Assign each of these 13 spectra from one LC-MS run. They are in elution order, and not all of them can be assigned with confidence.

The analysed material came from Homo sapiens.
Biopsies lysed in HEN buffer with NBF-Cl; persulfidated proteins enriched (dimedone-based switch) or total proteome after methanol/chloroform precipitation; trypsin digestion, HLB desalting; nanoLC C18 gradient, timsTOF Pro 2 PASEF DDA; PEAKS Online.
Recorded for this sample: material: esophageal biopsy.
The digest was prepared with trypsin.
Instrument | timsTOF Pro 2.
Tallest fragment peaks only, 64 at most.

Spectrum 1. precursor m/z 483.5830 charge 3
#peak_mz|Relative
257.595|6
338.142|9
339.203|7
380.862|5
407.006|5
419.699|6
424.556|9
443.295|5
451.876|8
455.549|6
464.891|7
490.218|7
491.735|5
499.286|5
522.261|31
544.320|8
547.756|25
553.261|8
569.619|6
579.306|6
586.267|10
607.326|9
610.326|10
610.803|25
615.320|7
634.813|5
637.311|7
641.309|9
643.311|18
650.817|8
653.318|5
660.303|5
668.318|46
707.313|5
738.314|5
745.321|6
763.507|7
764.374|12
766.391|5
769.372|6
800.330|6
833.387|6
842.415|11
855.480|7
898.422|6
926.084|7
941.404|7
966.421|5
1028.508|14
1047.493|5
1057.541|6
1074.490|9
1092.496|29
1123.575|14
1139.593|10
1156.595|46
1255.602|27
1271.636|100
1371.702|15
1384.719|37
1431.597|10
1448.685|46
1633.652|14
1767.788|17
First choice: IDKLEQDM[+15.9949]ERR
Estimated probability: 90%
Not ruled out: none found
Modifications: oxidation on M8 | Calculated mass: 1447.7089 Da | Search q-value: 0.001
What each peak is: 490.218 -> y7²⁺ | 1092.496 -> y8 | 610.803 -> y9²⁺ | 668.318 -> y10²⁺ | 842.415 -> b7 | 1028.508 -> y8-CH4SO | 1074.490 -> y8-H2O | 1156.595 -> y9-CH4SO | 339.203 -> b3-H2O

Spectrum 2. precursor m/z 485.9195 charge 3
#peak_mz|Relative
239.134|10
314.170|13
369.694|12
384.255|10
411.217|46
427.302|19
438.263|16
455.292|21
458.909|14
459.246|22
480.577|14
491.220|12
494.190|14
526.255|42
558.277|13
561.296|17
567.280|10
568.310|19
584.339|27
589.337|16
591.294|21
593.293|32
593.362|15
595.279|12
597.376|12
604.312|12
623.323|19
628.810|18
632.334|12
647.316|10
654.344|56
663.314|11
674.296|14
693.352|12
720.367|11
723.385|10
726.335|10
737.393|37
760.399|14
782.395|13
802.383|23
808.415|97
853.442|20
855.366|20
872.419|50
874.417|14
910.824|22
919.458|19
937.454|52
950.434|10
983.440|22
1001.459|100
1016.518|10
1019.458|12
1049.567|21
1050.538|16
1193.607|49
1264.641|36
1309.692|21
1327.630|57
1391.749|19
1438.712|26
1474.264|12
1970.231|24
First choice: KAAALEAM[+15.9949]KDYTK
Estimated probability: 99%
Not ruled out: none found
Modifications: oxidation on M8 | Calculated mass: 1454.7439 Da | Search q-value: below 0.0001
What each peak is: 411.217 -> y3 | 526.255 -> y4 | 654.344 -> y5 | 872.419 -> y7 | 1001.459 -> y8 | 593.293 -> y10²⁺ | 628.810 -> y11²⁺ | 1327.630 -> y12 | 455.292 -> b5 | 584.339 -> b6 | 808.415 -> y7-CH4SO | 937.454 -> y8-CH4SO | 983.440 -> y8-H2O | 1050.538 -> y9-CH4SO | 561.296 -> y10-CH4SO²⁺ | 438.263 -> b5-NH3 | 427.302 -> a5 | 314.170 -> int ALE

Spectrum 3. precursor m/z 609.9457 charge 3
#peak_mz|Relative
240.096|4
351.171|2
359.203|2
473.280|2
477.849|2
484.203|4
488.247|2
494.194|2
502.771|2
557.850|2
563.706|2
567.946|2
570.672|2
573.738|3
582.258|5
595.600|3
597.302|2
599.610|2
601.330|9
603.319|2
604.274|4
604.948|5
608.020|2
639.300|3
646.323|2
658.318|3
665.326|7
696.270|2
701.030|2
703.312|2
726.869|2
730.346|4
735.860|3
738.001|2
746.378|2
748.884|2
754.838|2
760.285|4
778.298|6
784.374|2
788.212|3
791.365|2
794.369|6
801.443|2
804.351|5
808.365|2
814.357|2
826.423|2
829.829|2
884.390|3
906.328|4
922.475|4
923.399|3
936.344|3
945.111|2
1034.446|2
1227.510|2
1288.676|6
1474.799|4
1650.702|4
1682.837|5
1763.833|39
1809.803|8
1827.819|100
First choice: RM[+15.9949]EDETQKELETM[+15.9949]R
Estimated probability: 90%
Not ruled out: none found
Modifications: oxidation on M2 and oxidation on M13 | Calculated mass: 1826.8139 Da | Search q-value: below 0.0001
What each peak is: 665.326 -> y5 | 794.369 -> y6 | 922.475 -> y7 | 778.298 -> b6 | 1034.446 -> b8 | 582.258 -> b9²⁺ | 703.312 -> b11²⁺ | 359.203 -> y3-CH4SO | 488.247 -> y4-CH4SO | 601.330 -> y5-CH4SO | 760.285 -> b6-H2O | 573.738 -> b9-NH3²⁺ | 604.274 -> precursor-NH3³⁺ | 1827.819 -> precursor

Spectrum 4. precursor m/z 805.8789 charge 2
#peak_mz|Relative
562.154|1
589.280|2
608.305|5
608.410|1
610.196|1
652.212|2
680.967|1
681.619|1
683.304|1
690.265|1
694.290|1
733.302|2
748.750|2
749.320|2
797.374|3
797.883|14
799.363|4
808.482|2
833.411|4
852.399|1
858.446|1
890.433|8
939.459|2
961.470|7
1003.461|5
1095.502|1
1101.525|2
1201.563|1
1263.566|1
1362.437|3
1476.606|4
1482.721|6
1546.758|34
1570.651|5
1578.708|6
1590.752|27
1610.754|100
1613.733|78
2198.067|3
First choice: KM[+15.9949]NM[+15.9949]LAGPQPYGGSK
Estimated probability: 90%
Not ruled out: none found
Modifications: oxidation on M2 and oxidation on M4 | Calculated mass: 1609.7592 Da | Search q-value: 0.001
What each peak is: 608.305 -> y6 | 833.411 -> y8 | 890.433 -> y9 | 961.470 -> y10 | 1003.461 -> b9 | 1263.566 -> b11 | 797.374 -> precursor-NH3²⁺ | 1610.754 -> precursor

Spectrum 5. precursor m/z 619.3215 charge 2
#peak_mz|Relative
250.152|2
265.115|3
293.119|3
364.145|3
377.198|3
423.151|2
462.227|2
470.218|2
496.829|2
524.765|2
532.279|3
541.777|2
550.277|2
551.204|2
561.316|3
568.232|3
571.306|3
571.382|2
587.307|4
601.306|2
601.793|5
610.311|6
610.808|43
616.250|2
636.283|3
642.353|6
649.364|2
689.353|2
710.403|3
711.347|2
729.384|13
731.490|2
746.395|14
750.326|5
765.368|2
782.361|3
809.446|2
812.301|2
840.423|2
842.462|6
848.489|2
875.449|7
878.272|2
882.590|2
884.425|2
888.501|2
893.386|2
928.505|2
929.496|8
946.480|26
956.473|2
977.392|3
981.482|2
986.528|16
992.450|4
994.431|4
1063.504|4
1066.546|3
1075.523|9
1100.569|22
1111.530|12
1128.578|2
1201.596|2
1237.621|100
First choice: HNGSLSPGLEAR
Estimated probability: 99%
Not ruled out: none found
Modifications: none | Calculated mass: 1236.6211 Da | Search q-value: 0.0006
What each peak is: 642.353 -> y6 | 729.384 -> y7 | 842.462 -> y8 | 929.496 -> y9 | 986.528 -> y10 | 1100.569 -> y11 | 1063.504 -> b11 | 541.777 -> y11-H2O²⁺ | 610.311 -> precursor-H2O²⁺ | 610.808 -> precursor-NH3²⁺ | 1237.621 -> precursor
Likely interfering peptide: YEAEGQALTEK/2 at m/z 619.80, with 364.145 -> b3 | 377.198 -> y3 | 746.395 -> y7 | 946.480 -> y9 | 1075.523 -> y10

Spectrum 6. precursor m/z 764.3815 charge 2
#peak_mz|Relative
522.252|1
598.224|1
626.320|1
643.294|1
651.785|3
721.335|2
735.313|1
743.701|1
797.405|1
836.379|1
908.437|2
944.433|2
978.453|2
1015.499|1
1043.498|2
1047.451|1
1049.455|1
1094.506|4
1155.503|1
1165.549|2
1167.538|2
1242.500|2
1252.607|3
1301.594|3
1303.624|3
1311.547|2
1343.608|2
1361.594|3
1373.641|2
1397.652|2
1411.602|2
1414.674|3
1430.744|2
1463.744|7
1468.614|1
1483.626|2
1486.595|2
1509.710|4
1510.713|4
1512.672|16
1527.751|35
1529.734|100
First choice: ILEEVM[+15.9949]EKETYK
Estimated probability: 90%
Not ruled out: none found
Modifications: oxidation on M6 | Calculated mass: 1526.7538 Da | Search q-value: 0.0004
What each peak is: 797.405 -> y6 | 944.433 -> y7 | 1043.498 -> y8 | 522.252 -> y8²⁺ | 1301.594 -> y10 | 1414.674 -> y11 | 1155.503 -> y9-NH3 | 1397.652 -> y11-NH3 | 1527.751 -> precursor

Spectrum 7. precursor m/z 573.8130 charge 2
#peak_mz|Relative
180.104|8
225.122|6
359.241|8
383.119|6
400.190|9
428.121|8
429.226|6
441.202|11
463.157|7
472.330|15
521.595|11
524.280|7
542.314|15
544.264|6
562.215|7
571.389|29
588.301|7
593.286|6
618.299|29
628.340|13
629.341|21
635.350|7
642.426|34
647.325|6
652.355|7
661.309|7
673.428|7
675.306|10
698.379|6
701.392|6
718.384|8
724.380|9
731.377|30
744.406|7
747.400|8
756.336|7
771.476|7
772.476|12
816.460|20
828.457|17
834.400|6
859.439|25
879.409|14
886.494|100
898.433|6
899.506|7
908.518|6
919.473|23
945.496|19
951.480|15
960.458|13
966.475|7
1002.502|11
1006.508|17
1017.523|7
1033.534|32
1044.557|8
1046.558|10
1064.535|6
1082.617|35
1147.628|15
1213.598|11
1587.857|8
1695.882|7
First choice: LM[+15.9949]DEAVLALR
Estimated probability: 99%
Not ruled out: none found
Modifications: oxidation on M2 | Calculated mass: 1145.6114 Da | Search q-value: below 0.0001
What each peak is: 359.241 -> y3 | 472.330 -> y4 | 571.389 -> y5 | 642.426 -> y6 | 771.476 -> y7 | 886.494 -> y8 | 1033.534 -> y9 | 675.306 -> b6 | 859.439 -> b8 | 441.202 -> b4-CH4SO

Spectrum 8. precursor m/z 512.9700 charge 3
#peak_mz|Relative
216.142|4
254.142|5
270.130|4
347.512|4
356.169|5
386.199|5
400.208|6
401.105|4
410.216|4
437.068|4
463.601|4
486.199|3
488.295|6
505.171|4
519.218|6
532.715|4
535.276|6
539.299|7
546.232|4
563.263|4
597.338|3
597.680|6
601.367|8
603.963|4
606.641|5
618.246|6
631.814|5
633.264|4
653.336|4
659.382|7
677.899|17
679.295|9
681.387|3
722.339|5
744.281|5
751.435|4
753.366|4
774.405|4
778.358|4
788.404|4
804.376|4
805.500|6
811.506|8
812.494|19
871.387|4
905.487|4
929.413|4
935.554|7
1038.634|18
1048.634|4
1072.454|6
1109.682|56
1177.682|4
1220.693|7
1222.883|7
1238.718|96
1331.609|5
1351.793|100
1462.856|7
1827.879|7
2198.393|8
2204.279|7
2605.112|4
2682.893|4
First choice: GQLEAARPLLALER
Estimated probability: 90%
Not ruled out: none found
Modifications: none | Calculated mass: 1535.8784 Da | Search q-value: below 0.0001
What each peak is: 601.367 -> y5 | 811.506 -> y7 | 1038.634 -> y9 | 1109.682 -> y10 | 1238.718 -> y11 | 1351.793 -> y12 | 1220.693 -> y11-H2O | 1462.856 -> y13-NH3

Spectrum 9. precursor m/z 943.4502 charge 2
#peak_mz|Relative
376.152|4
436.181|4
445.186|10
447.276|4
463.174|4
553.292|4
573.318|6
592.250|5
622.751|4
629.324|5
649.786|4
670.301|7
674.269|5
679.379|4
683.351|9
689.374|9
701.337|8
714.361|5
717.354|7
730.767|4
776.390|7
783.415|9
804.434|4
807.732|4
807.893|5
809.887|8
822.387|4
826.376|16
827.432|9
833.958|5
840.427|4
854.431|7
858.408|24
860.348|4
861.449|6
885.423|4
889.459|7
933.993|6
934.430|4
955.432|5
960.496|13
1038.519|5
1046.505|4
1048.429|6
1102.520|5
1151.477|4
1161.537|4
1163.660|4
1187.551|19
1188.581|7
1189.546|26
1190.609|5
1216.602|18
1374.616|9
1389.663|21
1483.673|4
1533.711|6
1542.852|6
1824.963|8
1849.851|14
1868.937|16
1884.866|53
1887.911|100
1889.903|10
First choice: GLPQSTISFDGIYANM[+15.9949]R
Estimated probability: 90%
Not ruled out: none found
Modifications: oxidation on M16 | Calculated mass: 1884.9040 Da | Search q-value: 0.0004
What each peak is: 670.301 -> y5 | 955.432 -> y8 | 1102.520 -> y9 | 1189.546 -> y10 | 809.887 -> y14²⁺ | 858.408 -> y15²⁺ | 1046.505 -> b10 | 1216.602 -> b12 | 679.379 -> b7-H2O

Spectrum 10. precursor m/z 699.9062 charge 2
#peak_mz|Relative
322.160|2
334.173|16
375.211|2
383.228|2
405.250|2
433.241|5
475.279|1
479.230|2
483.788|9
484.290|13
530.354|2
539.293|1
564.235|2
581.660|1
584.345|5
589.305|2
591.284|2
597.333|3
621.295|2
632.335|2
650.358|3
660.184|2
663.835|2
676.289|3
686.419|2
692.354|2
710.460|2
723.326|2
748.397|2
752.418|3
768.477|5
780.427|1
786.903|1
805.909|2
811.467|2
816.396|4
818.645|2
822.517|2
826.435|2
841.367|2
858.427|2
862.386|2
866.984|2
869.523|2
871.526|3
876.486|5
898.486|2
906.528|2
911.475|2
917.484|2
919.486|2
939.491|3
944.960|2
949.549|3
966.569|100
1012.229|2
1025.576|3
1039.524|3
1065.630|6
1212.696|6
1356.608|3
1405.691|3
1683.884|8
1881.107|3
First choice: SVFVPTAIVNPVR
Estimated probability: 99%
Not ruled out: none found
Modifications: none | Calculated mass: 1397.8031 Da | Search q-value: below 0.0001
What each peak is: 584.345 -> y5 | 768.477 -> y7 | 869.523 -> y8 | 966.569 -> y9 | 483.788 -> y9²⁺ | 1065.630 -> y10 | 1212.696 -> y11 | 334.173 -> b3 | 433.241 -> b4 | 949.549 -> y9-NH3 | 475.279 -> y9-NH3²⁺ | 383.228 -> int PTAI

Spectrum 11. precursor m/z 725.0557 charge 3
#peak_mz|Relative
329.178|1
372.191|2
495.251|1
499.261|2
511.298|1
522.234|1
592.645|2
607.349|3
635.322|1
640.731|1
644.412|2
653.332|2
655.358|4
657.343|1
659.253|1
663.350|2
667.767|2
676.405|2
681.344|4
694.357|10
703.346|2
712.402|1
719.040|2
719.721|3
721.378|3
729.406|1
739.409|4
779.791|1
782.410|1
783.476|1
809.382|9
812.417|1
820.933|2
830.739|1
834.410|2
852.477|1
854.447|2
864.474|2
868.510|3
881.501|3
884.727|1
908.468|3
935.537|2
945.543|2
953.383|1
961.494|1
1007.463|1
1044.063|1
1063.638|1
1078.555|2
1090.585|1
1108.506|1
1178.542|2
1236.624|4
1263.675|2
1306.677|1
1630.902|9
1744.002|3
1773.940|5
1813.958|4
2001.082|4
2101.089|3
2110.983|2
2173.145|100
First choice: ATEGAIHAVEEVVKEVVGHAK
Estimated probability: 90%
Not ruled out: none found
Modifications: none | Calculated mass: 2172.1539 Da | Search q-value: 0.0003
What each peak is: 511.298 -> y5 | 739.409 -> y7 | 1630.902 -> y15 | 1744.002 -> y16 | 2001.082 -> y19 | 1108.506 -> b11 | 1306.677 -> b13 | 782.410 -> b15²⁺

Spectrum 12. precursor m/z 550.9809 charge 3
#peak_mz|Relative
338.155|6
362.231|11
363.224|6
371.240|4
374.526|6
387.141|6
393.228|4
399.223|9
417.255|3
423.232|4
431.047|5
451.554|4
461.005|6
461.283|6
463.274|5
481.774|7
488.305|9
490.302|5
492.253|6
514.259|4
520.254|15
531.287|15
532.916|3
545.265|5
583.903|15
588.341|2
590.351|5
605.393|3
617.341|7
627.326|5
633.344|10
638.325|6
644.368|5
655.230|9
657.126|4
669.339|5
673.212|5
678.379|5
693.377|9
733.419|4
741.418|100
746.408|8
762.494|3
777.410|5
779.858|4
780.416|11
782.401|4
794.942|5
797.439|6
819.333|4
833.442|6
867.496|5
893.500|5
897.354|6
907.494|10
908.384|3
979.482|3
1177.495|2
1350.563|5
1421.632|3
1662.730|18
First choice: FKFLFNLPLNIER
Estimated probability: 90%
Not ruled out: none found
Modifications: none | Calculated mass: 1649.9293 Da | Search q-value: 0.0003
What each peak is: 531.287 -> y4 | 644.368 -> y5 | 741.418 -> y6 | 423.232 -> b3 | 797.439 -> b6 | 399.223 -> b6²⁺ | 514.259 -> y4-NH3 | 780.416 -> b6-NH3 | 893.500 -> b7-NH3

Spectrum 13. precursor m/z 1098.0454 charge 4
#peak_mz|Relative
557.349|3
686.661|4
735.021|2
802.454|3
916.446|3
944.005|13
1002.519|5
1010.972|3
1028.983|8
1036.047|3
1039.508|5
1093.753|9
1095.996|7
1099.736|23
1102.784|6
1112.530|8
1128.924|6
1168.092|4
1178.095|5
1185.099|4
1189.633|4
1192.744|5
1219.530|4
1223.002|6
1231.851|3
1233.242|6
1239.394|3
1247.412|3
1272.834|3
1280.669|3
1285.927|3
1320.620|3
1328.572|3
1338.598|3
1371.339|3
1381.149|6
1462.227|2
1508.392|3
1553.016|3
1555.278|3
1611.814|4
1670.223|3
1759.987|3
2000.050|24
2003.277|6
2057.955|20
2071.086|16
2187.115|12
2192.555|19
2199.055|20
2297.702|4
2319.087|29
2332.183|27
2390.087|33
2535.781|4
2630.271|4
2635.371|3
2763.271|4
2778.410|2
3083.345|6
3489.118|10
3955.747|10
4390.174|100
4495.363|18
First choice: LVLNRNPVNYFAEVEQIAFDPSNM[+15.9949]PPGIEASPDKM[+15.9949]LQGR
Estimated probability: 60%
Not ruled out: none found
What each peak is: 1611.814 -> y15 | 1028.983 -> y19²⁺ | 2319.087 -> y21 | 2390.087 -> y22 | 944.005 -> b16²⁺ | 2000.050 -> b17 | 2071.086 -> b18 | 1036.047 -> b18²⁺ | 2778.410 -> b24 | 1381.149 -> b24-NH3²⁺